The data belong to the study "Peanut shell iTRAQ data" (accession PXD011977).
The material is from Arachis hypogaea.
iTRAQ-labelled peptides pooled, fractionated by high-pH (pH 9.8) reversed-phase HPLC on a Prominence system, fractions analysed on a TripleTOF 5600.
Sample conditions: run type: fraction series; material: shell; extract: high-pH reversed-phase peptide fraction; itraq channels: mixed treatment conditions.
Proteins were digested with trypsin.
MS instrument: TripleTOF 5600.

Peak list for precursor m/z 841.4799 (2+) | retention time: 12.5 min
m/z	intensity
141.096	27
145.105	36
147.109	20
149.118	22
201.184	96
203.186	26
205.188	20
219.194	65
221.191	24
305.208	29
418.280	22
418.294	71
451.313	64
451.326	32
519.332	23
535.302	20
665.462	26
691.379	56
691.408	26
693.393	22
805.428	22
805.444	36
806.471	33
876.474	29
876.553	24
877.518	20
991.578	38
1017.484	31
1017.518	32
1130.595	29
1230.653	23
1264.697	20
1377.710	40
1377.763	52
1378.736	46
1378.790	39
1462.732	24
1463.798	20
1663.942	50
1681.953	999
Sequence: [iTRAQ8plex]-LTGDNPDLTK[iTRAQ8plex] (90%)
Elemental formula: C59[13C]14H124N18[15N]2O24 | Theoretical neutral mass: 1680.9508 Da | Explained intensity: 56% | Bond coverage: 6 of 9 | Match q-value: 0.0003 | Measured neutral mass: 1680.945 Da
Peak identities: b1 = 418.294, y1 = 451.313, y3 = 665.462, b5 = 805.428, y5 = 877.518, y6 = 991.578, b7 = 1017.518, b8 = 1130.595, prec = 1681.953